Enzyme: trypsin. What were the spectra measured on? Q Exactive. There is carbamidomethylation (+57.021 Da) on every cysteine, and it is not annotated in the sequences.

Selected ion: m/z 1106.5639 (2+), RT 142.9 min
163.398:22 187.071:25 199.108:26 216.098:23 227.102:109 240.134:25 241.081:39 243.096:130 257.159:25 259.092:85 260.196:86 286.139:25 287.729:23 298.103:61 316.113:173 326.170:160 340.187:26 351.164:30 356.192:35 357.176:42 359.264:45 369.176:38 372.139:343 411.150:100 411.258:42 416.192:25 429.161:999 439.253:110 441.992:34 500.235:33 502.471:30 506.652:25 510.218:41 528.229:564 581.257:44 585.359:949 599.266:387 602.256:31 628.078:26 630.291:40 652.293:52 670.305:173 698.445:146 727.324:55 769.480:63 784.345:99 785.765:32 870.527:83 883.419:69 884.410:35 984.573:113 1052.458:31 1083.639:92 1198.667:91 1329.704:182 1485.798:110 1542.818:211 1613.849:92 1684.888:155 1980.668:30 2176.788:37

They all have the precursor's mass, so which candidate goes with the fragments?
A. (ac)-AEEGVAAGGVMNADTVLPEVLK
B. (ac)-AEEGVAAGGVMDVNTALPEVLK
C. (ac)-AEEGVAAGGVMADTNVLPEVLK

Candidate B. Series b and y, matched ions: 19 for A, 23 for B and 19 for C.

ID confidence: 0.99
Assignments: 260.196 [y2 +LK]; 359.264 [y3 +V]; 585.359 [y5 +PE]; 698.445 [y6 +L]; 769.480 [y7 +A]; 870.527 [y8 +T]; 984.573 [y9 +N]; 1083.639 [y10 +V]; 1198.667 [y11 +D]; 1329.704 [y12 +M]; 1485.798 [y14 +GV]; 1542.818 [y15 +G]; 1613.849 [y16 +A]; 1684.888 [y17 +A]; 243.096 [b2 +(ac)-AE]; 372.139 [b3 +E]; 429.161 [b4 +G]; 528.229 [b5 +V]; 599.266 [b6 +A]; 670.305 [b7 +A]; 727.324 [b8 +G]; 784.345 [b9 +G]; 883.419 [b10 +V]; 411.150 [b4-H2O]; 510.218 [b5-H2O]; 581.257 [b6-H2O]; 652.293 [b7-H2O]; 500.235 [a5]; 187.071 [int EG]; 199.108 [int PE-CO]; 216.098 [int NT]; 227.102 [int PE]; 241.081 [int EE-H2O]; 259.092 [int EE]; 286.139 [int EGV]; 298.103 [int EEG-H2O]; 316.113 [int EEG]; 326.170 [int PEV]; 340.187 [int LPE]; 357.176 [int EGVA]; 439.253 [int LPEV]